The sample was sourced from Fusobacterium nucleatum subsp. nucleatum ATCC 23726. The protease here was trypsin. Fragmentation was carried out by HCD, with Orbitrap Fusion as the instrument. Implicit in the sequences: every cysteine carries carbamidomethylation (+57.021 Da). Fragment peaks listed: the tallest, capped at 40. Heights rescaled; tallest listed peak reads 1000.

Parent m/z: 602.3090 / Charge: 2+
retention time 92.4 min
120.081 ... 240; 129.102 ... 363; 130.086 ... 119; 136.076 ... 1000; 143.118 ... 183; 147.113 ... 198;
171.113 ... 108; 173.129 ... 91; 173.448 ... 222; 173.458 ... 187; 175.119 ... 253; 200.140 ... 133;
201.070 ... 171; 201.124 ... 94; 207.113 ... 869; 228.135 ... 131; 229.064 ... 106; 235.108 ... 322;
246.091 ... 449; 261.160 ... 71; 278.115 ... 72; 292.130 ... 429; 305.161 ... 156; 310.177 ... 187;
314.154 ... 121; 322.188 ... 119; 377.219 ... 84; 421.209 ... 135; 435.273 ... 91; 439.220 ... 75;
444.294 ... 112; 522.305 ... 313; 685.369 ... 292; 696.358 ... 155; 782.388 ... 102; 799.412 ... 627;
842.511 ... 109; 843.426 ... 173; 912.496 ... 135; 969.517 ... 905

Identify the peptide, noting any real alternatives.
AYGLNYSIFR [90%]

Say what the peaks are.
120.081 = imm F, 136.076 = imm Y, 143.118 = int. GL-CO, 171.113 = int. GL, 173.129 = int. SI-CO, 175.119 = y1, 200.140 = int. LN-CO, 201.124 = int. SI, 207.113 = a2, 228.135 = int. LN, 235.108 = b2, 261.160 = int. IF, 278.115 = int. NY, 292.130 = b3, 305.161 = y2-NH3, 322.188 = y2, 435.273 = y3, 522.305 = y4, 685.369 = y5, 782.388 = y6-NH3, 799.412 = y6, 912.496 = y7, 969.517 = y8

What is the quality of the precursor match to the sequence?
The m/z calculates to 602.3115, so the error is -4.1 ppm.

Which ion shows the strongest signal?
Identity of m/z 136.076: imm Y - the immonium ion of tyrosine.

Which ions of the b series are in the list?
b2 and b3.